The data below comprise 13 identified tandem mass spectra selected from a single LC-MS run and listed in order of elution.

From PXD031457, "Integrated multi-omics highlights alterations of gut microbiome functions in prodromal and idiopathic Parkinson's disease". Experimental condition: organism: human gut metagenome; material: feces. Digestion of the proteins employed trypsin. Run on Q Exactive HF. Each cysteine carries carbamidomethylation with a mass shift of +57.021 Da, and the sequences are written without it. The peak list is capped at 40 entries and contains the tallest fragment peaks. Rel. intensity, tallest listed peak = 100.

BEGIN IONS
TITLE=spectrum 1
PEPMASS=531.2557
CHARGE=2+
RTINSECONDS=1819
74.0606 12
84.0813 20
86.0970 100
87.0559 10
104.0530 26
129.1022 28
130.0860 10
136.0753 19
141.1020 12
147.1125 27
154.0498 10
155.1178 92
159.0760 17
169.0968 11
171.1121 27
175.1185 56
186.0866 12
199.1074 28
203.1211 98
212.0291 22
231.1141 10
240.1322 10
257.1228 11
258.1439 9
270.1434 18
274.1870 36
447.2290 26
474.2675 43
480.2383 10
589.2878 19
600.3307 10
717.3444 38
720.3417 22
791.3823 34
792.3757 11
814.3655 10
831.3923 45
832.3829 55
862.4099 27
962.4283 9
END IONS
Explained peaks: imm. N 87.0559; imm. M 104.0530; y1 175.1185; a2 203.1211; b2 231.1141; y2 274.1870; y4 474.2675; y5 589.2878; y7 717.3444; y8-NH3 814.3655; y8 831.3923; y9 962.4283
Shortlist:
1. VMNGADAEVR, very high, 99%
Bonds covered: 7 of 9
Precursor neutral mass: 1060.497 Da

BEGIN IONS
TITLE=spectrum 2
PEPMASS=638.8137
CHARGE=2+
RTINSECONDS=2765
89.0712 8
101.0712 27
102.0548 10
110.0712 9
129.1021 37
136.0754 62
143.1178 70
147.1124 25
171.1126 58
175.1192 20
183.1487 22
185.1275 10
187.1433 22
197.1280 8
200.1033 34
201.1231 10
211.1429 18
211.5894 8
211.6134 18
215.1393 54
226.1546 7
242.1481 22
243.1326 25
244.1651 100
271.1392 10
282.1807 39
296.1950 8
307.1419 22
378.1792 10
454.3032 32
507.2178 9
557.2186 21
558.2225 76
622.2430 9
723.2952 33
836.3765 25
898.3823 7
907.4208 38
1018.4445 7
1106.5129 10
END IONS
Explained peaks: imm. Q 101.0712; imm. E 102.0548; y1-H2O 129.1021; a2 143.1178; y1 147.1124; b2 171.1126; b3 242.1481; internal AQA 271.1392; y2 307.1419; y3 378.1792; y4 507.2178; y5 622.2430; y6 723.2952; y7 836.3765; y8 907.4208; y9-NH3 1018.4445; y10 1106.5129
Shortlist:
1. AVAQAITDEACK, very high, 99%
Bonds covered: 10 of 11
Precursor neutral mass: 1275.613 Da

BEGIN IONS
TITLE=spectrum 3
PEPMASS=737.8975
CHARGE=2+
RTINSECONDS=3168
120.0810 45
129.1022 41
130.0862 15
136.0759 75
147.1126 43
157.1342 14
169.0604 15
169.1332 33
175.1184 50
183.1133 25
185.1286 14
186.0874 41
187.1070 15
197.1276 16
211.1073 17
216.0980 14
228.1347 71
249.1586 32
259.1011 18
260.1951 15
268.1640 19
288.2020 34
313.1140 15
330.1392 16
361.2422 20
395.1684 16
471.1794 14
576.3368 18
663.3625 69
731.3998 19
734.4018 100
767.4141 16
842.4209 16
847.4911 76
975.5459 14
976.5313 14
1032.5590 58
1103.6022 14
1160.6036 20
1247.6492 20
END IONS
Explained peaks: y1-H2O 129.1022; y1-NH3 130.0862; y1 147.1126; internal LA-CO 157.1342; internal LA 185.1286; internal GQ 186.0874; b2-NH3 211.1073; internal SGA 216.0980; b2 228.1347; internal NSG 259.1011; y2 260.1951; internal NSGA 330.1392; y3 361.2422; y6 576.3368; y7 663.3625; y8 734.4018; y9 847.4911; y10 975.5459; y11 1032.5590; y12 1103.6022; y13 1160.6036; y14 1247.6492
Shortlist:
1. LNSGAGQLASGSATLK, very high, 99%
Bonds covered: 12 of 15
Precursor neutral mass: 1473.780 Da

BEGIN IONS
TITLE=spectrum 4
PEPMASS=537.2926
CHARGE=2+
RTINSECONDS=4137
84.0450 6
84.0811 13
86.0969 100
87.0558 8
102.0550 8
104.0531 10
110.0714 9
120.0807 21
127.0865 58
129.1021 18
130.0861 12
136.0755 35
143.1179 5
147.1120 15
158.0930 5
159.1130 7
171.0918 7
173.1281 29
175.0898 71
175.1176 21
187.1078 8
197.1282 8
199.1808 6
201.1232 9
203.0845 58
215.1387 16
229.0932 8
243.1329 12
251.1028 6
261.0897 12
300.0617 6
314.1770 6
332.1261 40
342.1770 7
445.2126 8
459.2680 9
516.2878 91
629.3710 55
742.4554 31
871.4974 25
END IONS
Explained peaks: imm. E-H2O 84.0450; imm. L/I 86.0969; imm. N 87.0558; imm. E 102.0550; imm. M 104.0531; y1-NH3 158.0930; a2 175.0898; y1 175.1176; b2 203.0845; internal EL-CO 215.1387; internal GGN 229.0932; internal EL 243.1329; internal ME 261.0897; b3 332.1261; internal IGGN 342.1770; b4 445.2126; y4 459.2680; y5 516.2878; y6 629.3710; y7 742.4554; y8 871.4974
Shortlist:
1. AMELIGGNIR, very high, 99%
Bonds covered: 6 of 9
Precursor neutral mass: 1072.571 Da

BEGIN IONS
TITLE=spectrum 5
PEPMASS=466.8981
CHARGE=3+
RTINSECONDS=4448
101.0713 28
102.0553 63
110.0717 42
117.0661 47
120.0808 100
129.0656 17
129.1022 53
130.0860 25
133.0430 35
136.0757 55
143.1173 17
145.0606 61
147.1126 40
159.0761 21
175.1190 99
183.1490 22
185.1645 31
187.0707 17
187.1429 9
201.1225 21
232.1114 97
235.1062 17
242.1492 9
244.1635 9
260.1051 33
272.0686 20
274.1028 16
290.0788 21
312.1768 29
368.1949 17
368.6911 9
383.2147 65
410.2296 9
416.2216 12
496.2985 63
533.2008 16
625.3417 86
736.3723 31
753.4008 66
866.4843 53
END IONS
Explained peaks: imm. Q 101.0713; imm. E 102.0553; imm. H 110.0717; a2 117.0661; imm. C(cam) 133.0430; b2 145.0606; internal GE-CO 159.0761; y1 175.1190; internal GE 187.0707; internal CV-CO 232.1114; internal LQ 242.1492; internal CV 260.1051; internal EC-H2O 272.0686; b3 274.1028; internal EC 290.0788; y2 312.1768; y6-H2O++ 368.1949; y6-NH3++ 368.6911; y3 383.2147; y4 496.2985; b5 533.2008; y5 625.3417; y6-NH3 736.3723; y6 753.4008; y7 866.4843
Shortlist:
1. SGECVLQELAHR, very high, 99%
Bonds covered: 9 of 11
Precursor neutral mass: 1397.672 Da

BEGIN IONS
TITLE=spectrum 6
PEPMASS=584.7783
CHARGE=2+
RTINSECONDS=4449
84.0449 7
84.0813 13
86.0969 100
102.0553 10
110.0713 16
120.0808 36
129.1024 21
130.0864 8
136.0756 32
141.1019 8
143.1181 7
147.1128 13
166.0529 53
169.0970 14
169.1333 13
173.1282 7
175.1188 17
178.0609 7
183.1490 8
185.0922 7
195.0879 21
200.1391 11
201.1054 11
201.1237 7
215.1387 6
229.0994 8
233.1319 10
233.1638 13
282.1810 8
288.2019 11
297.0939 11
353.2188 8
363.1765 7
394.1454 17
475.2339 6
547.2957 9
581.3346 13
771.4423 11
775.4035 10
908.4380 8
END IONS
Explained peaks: imm. L/I 86.0969; y1-CH4SO 102.0553; imm. H 110.0713; internal PA-CO 141.1019; y1 166.0529; internal PA 169.0970; b2 195.0879; internal PM-CO 201.1054; internal PM 229.0994; internal PAL 282.1810; y2 297.0939; internal PALA 353.2188; b4 363.1765; y3 394.1454; b6 547.2957; internal PALALD 581.3346; b8 775.4035
Shortlist:
1. GHPALALDPMM(+15.99), high, 95%
Bonds covered: 6 of 10
Precursor neutral mass: 1167.542 Da

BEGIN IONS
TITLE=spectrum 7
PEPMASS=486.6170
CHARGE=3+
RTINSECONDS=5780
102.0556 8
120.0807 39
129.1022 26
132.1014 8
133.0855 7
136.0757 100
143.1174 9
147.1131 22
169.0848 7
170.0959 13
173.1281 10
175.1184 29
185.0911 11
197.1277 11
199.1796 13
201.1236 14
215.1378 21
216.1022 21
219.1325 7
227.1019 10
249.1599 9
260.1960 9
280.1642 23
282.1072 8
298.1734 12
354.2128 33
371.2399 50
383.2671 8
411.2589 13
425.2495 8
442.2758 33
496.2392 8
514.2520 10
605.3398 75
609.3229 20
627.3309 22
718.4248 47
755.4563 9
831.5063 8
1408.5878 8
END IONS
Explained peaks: imm. Y 136.0757; internal SL-CO 173.1281; y1 175.1184; internal PS 185.0911; b2-H2O 197.1277; internal SL 201.1236; b2 215.1378; internal PSL-H2O 280.1642; internal PSL 298.1734; y3-NH3 354.2128; y3 371.2399; internal PSLI 411.2589; y4-NH3 425.2495; y4 442.2758; b5-H2O 496.2392; b5 514.2520; y5 605.3398; b6-H2O 609.3229; b6 627.3309; y6 718.4248; y7 831.5063
Shortlist:
1. LTDPSLIIYAPVR, very high, 99%
Bonds covered: 8 of 12
Precursor neutral mass: 1456.829 Da

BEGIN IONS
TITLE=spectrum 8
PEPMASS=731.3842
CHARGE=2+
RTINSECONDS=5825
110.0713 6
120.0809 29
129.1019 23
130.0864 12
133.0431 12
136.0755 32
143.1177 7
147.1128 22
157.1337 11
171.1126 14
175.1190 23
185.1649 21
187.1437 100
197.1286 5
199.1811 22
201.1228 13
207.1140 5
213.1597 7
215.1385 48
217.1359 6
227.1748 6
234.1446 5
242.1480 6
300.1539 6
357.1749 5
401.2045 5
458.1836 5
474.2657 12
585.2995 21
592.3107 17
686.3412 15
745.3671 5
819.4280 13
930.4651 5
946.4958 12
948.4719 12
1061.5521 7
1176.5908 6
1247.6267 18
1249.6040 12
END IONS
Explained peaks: y1-H2O 129.1019; y1-NH3 130.0864; imm. C(cam) 133.0431; y1 147.1128; a2 187.1437; b2-H2O 197.1286; b2 215.1385; internal LAD 300.1539; internal LEN 357.1749; b4 401.2045; y5 592.3107; y7 819.4280; y8-H2O 930.4651; y8 948.4719; y9 1061.5521; y10 1176.5908; y11 1247.6267
Shortlist:
1. TLADLENICATLK, very high, 99%
Bonds covered: 7 of 12
Precursor neutral mass: 1460.754 Da

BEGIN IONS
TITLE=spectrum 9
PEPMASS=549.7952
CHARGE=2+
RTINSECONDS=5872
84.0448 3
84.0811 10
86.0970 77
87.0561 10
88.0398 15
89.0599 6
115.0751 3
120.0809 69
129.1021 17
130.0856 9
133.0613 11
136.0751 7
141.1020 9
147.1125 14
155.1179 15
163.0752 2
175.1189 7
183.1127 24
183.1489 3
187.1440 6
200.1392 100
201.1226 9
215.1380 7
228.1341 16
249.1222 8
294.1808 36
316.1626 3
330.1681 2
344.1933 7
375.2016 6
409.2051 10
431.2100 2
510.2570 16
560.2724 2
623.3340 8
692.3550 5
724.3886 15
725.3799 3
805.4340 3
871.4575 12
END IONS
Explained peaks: imm. K-NH3 84.0811; imm. L/I 86.0970; a1 87.0561; imm. D 88.0398; imm. F 120.0809; y1-H2O 129.1021; y1-NH3 130.0856; y1 147.1125; internal TI-CO 187.1440; a2 200.1392; internal TI 215.1380; b2 228.1341; internal FT 249.1222; y2 294.1808; internal ITD 330.1681; b3 375.2016; y3 409.2051; internal TITD 431.2100; y4 510.2570; y5 623.3340; y6 724.3886; y6 M+1 725.3799; y7 871.4575
Shortlist:
1. NLFTITDFK, very high, 99%
Bonds covered: 7 of 8
Precursor neutral mass: 1097.576 Da

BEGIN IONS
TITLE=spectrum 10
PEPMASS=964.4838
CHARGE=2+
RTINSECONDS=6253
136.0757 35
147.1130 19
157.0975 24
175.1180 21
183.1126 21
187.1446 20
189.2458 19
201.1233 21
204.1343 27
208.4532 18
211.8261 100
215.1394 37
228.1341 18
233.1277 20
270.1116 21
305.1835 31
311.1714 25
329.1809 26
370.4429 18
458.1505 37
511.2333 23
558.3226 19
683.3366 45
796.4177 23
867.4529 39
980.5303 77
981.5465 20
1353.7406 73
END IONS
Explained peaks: imm. Y 136.0757; y1 147.1130; b2 157.0975; y2 204.1343; internal LN 228.1341; y3 305.1835; internal PYLLA 558.3226; y6 683.3366; y7 796.4177; y8 867.4529; y9 980.5303; y9 M+1 981.5465; y12 1353.7406
Shortlist:
1. VGSDTDPYLLALNYTTGK, very high, 99%
Bonds covered: 9 of 17
Precursor neutral mass: 1926.953 Da

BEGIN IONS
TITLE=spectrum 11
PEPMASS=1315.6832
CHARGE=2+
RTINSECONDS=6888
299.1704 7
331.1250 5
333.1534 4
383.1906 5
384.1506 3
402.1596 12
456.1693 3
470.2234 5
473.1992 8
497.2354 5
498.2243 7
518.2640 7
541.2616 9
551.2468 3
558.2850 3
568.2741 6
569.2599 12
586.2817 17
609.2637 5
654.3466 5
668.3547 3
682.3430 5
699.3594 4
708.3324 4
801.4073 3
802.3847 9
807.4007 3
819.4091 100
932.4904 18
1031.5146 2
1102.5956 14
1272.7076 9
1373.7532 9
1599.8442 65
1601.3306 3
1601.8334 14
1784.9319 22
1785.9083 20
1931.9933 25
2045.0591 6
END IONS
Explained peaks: internal NAI 299.1704; internal SEN 331.1250; internal FGQ 333.1534; b4-H2O 383.1906; internal ASEN 402.1596; b5-H2O 497.2354; b5-NH3 498.2243; y5 518.2640; a6 558.2850; b6-H2O 568.2741; b6-NH3 569.2599; b6 586.2817; b7-NH3 682.3430; b7 699.3594; y8-H2O 801.4073; y8-NH3 802.3847; y8 819.4091; y9 932.4904; b10 1031.5146; y11 1102.5956; y13 1272.7076; y14 1373.7532; y16 1599.8442; y18 1784.9319; y18 M+1 1785.9083; y19 1931.9933; y20 2045.0591
Shortlist:
1. IASENAIFGQPETGLGIIPGFGGTQR, high, 90%
Bonds covered: 10 of 25
Precursor neutral mass: 2629.352 Da

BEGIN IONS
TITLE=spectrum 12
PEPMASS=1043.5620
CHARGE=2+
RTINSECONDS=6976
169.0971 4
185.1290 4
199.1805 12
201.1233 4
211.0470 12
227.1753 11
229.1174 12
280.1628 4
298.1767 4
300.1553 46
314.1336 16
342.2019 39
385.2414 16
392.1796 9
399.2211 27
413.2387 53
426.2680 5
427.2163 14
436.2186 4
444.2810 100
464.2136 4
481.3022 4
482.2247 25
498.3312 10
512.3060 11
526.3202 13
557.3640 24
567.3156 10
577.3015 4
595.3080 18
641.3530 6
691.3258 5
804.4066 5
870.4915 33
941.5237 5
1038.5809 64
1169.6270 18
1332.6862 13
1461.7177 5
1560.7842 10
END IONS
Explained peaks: internal PA 169.0971; internal AI 185.1290; a2 199.1805; internal SI 201.1233; b2 227.1753; internal LD 229.1174; internal IPS-H2O 280.1628; internal IPS 298.1767; internal LDA 300.1553; internal PTD 314.1336; b3 342.2019; a4 385.2414; internal VEY 392.1796; internal DAIV 399.2211; b4 413.2387; y4-H2O 426.2680; internal PTDI 427.2163; y4 444.2810; internal PAPTD 482.2247; a5 498.3312; b5 526.3202; y5 557.3640; internal PAPTDI 595.3080; y8 870.4915; y9 941.5237; y10 1038.5809; y11 1169.6270; y12 1332.6862; y13 1461.7177; y14 1560.7842
Shortlist:
1. LLDAIVEYMPAPTDIPSIK, very high, 99%
Bonds covered: 12 of 18
Precursor neutral mass: 2085.109 Da

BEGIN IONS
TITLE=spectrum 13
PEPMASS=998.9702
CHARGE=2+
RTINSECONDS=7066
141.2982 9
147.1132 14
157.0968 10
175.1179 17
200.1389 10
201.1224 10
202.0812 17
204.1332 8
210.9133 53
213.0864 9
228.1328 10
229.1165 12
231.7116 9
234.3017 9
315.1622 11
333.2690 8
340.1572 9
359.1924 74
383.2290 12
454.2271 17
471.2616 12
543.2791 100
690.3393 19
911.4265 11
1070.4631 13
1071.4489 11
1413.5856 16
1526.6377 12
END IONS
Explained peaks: y1 147.1132; b2 157.0968; internal NL-CO 200.1389; internal LD-CO 201.1224; internal SN 202.0812; internal PD 213.0864; internal NL 228.1328; internal LD 229.1165; internal SNL 315.1622; b4-H2O 340.1572; y3 359.1924; b5-NH3 454.2271; b5 471.2616; y5 543.2791; y6 690.3393; y9 1070.4631; y9 M+1 1071.4489; y12 1413.5856
Shortlist:
1. GVSNLLDDICGYFPSPDK, high, 90%
Bonds covered: 8 of 17
Precursor neutral mass: 1995.926 Da